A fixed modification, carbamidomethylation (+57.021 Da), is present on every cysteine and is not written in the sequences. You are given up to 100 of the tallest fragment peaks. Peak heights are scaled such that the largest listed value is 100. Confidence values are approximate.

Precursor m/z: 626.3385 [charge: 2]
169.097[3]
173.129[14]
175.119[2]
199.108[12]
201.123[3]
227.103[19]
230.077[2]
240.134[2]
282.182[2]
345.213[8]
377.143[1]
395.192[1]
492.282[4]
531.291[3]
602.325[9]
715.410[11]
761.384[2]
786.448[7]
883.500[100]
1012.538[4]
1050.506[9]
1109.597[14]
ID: AAPEPALAQVER
Conf.: 0.99
Competing matches: none close
PTMs: none
Chemical formula: C54H90N16O18
Theoretical neutral mass: 1250.6619 Da
Intensity explained: 81%
Bond coverage: 8 of 11
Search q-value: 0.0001
From protein: Arfaptin-2 (LOC113499609, A0A7E5W6S2)
Residues: 225-236
Order not shown by the fragments: Q9-E11
Assignments: y1 (175.119), y4 (531.291), y5 (602.325), y6 (715.410), y7 (786.448), y8 (883.500), y9 (1012.538), y10 (1109.597), b3 (240.134), internal AP (169.097), internal PE-CO (199.108), internal PE (227.103), internal PAL (282.182), internal APEP (395.192)

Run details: Organisms in this study: Spodoptera frugiperda and Trichoplusia ni. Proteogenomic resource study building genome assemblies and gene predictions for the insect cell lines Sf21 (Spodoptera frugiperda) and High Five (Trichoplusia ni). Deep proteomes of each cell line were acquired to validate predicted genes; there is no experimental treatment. Sample details: strain: High Five; material: cells; extract: tryptic peptides, high pH reversed-phase prefractionated; method: MaxQuant Andromeda peak list, HCD FTMS. Digestion enzyme: trypsin. Processing: isotope clusters collapsed and converted to charge 1; other peaks left as measured.